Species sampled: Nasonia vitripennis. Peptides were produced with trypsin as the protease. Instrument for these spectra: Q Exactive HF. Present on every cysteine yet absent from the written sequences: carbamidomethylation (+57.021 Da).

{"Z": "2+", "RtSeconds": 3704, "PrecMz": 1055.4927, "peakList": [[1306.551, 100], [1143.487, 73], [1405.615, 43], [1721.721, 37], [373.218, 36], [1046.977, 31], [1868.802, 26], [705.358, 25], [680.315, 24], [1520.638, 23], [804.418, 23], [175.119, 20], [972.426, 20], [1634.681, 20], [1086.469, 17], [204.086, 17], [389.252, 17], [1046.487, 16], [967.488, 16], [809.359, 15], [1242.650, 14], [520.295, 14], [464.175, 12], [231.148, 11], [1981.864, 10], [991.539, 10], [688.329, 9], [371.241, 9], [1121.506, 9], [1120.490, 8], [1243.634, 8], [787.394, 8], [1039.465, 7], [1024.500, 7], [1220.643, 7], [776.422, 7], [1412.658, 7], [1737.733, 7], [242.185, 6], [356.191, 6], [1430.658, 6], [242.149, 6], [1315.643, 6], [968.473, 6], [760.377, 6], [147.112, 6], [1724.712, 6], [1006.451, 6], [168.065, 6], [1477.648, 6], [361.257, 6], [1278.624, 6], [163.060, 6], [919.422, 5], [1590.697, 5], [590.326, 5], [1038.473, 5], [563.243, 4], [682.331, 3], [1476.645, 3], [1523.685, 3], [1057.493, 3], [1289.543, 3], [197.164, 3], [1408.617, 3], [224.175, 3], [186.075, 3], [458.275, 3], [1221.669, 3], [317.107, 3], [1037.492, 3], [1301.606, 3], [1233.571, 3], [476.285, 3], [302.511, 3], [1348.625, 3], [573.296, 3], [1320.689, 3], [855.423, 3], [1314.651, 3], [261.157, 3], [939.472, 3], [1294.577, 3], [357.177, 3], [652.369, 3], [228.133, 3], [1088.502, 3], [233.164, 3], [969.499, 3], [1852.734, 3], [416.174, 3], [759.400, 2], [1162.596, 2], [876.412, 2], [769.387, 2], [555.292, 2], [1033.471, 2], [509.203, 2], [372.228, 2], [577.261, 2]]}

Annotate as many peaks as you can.
- y1 +R, 175.119
- y3 +PT, 373.218
- y4 +F, 520.295
- y5 +C, 680.315
- y6 +E, 809.359
- y7 +Y, 972.426
- y8 +N, 1086.469
- y9 +G, 1143.487
- y10 +Y, 1306.551
- y11 +V, 1405.615
- y12 +D, 1520.638
- y13 +N, 1634.681
- y14 +S, 1721.721
- y15 +F, 1868.802
- y16 +L, 1981.864
- b2 +KL, 242.185
- b3 +F, 389.252
- b4 +S, 476.285
- b5 +N, 590.326
- b6 +D, 705.358
- b7 +V, 804.418
- b8 +Y, 967.488
- b9 +G, 1024.500
- b11 +NY, 1301.606
- b12 +E, 1430.658
- b13 +C, 1590.697
- b14 +F, 1737.733
- y3-NH3, 356.191
- y9-H2O(2+), 563.243
- y10-NH3, 1289.543
- b2-H2O, 224.175
- b3-H2O, 371.241
- b3-NH3, 372.228
- b4-H2O, 458.275
- b5-NH3, 573.296
- b6-NH3, 688.329
- b7-NH3, 787.394
- b10-NH3, 1121.506
- b12-H2O, 1412.658
- a3, 361.257
- parent-H2O(2+), 1046.487
- parent-NH3(2+), 1046.977
- internal LF-CO, 233.164
- internal LF, 261.157
- internal SND, 317.107
- internal SNDV, 416.174
- internal FSND, 464.175

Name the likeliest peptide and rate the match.
1. KLFSNDVYGNYECFPTR: near certain, 99%